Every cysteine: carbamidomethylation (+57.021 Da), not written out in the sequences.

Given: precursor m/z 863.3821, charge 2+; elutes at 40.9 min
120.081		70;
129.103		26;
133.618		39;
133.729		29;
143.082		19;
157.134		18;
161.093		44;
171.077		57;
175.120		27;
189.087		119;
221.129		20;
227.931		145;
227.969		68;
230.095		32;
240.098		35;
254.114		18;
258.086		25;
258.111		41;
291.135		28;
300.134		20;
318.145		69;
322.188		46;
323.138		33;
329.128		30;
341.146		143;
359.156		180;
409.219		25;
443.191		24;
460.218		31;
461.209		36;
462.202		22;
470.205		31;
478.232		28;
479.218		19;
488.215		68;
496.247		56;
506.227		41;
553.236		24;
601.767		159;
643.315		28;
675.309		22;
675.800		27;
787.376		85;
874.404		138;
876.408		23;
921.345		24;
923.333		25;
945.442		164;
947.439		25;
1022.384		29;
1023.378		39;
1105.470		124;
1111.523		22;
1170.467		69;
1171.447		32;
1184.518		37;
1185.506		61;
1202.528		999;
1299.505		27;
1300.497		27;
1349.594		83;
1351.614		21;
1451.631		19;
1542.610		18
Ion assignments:
175.12  y1 +R
322.19  y2 +F
409.22  y3 +S
496.25  y4 +S
643.32  y5 +F
787.38  y7 +GS
874.40  y8 +S
945.44  y9 +A
1105.47  y10 +C
553.24  y10(2+)
1202.53  y11 +P
601.77  y11(2+)
1349.59  y12 +F
675.31  y12(2+)
189.09  b2 +ST
479.22  y4-17
1184.52  y11-18
1185.51  y11-17
171.08  b2-18
258.11  b3-18
359.16  b4-18
506.23  b5-18
161.09  a2
329.13  internal PCA
120.08  immonium F
Hits: {"STSTFPCASGSFSSFR": "99%"}
PTMs: only the fixed ones
Mass error: +1.9 ppm
Stretches of unproven order: S1-T2, S3-T4, G10-S11

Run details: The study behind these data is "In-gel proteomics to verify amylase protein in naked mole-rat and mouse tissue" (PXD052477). The study covers Mus musculus and Heterocephalus glaber. Cleaved with trypsin. Peptides were fragmented with HCD and the spectra were recorded on Orbitrap Exploris 480.